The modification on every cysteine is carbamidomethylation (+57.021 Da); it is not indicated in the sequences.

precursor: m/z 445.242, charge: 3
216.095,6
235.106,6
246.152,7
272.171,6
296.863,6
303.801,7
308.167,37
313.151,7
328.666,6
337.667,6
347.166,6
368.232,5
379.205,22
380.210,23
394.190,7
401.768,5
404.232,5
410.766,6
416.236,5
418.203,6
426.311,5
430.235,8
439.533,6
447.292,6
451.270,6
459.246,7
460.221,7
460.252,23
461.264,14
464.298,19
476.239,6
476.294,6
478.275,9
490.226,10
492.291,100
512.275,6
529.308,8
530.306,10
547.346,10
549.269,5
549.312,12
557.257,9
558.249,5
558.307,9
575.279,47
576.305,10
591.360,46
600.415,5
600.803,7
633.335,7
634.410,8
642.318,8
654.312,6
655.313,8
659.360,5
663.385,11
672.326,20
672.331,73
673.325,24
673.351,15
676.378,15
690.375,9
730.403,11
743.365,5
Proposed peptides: {"HGIAIVAPDTSPR": "99%"}
Chemical formula: C58H96N18O18
Share of listed intensity explained: 48%
Bond coverage: 8 of 12
Protein: S-formylglutathione hydrolase (CCNA_02600, A0A0H3CB24)
Protein's organism: Caulobacter vibrioides
Residues whose order the peaks leave open: H1-I3, T10-S11, P12-R13
Assigned peaks:
y2: 272.171
b3: 308.167
b4: 379.205
y4: 460.252
a5: 464.298
b5: 492.291
y5-NH3: 558.249
y5: 575.279
b6: 591.360
y6-H2O: 654.312
y6-NH3: 655.313
y6: 672.331
y7: 743.365

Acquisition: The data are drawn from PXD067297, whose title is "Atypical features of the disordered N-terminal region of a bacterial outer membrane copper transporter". Source species: Caulobacter vibrioides NA1000. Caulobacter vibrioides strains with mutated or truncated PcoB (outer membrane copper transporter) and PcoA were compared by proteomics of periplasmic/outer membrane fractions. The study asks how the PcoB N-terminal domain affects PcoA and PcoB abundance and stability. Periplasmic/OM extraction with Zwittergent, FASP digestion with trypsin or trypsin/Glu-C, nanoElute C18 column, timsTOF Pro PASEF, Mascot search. Conditions of this sample: strain: NA1000; medium: PYE. Protease for the digest: trypsin. Recorded on timsTOF Pro.